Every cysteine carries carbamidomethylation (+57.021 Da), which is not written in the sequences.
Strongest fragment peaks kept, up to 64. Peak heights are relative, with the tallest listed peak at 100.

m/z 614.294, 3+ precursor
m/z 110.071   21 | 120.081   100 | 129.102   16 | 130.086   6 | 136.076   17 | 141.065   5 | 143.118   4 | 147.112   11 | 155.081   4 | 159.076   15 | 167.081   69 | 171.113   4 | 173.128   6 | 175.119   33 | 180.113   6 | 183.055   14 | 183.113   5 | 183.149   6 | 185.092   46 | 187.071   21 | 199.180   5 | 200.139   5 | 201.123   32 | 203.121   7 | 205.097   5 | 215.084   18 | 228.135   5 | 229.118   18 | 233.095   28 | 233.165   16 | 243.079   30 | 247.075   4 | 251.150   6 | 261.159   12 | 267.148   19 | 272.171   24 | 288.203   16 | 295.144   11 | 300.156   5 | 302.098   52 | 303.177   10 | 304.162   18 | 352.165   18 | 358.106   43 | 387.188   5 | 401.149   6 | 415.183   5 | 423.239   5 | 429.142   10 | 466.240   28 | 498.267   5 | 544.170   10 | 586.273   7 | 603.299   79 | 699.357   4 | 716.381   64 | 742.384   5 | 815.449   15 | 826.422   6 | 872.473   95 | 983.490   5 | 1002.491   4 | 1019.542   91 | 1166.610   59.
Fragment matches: y1 at 175.12 | y2 at 303.18 | y3 at 466.24 | y4 at 603.30 | y5 at 716.38 | y6 at 815.45 | y7 at 872.47 | y8 at 1019.54 | y9 at 1166.61 | y4-NH3 at 586.27 | y5-NH3 at 699.36 | b2-H2O at 243.08 | b3-H2O at 358.11 | b4-H2O at 429.14 | b5-H2O at 544.17 | a2 at 233.10 | int. DA-CO at 159.08 | int. DA at 187.07 | int. DI-CO at 201.12 | int. FG at 205.10 | int. DI at 229.12 | int. IF-CO at 233.17 | int. MD at 247.08 | int. IH at 251.15 | int. IF at 261.16 | int. FF-CO at 267.15 | int. FF at 295.14 | int. ADI at 300.16 | int. DAD at 302.10 | int. FFG at 352.17 | int. DADI at 415.18 | imm H at 110.07 | imm F at 120.08 | imm Y at 136.08
Peptide matches:
1. EMDADIFFGVIHYQR (very high)
PTMs: none
Molecular formula: C84H121N21O24S
Share of listed intensity explained: 74%
Cleavages seen: 9 of 14
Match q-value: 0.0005
Observed mass: 1839.860 Da

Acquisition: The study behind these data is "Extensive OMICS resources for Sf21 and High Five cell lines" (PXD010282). Species in the dataset: Spodoptera frugiperda and Trichoplusia ni. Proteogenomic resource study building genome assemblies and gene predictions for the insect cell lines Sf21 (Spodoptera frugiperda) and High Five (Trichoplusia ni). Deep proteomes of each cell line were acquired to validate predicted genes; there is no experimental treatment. Sample details: strain: Sf21; material: cells; extract: tryptic peptides, high pH reversed-phase prefractionated; method: MaxQuant Andromeda peak list, HCD FTMS. Proteins were cut into peptides with trypsin. Multiply charged fragments may be listed at their singly charged m/z, since the data were charge-deconvoluted.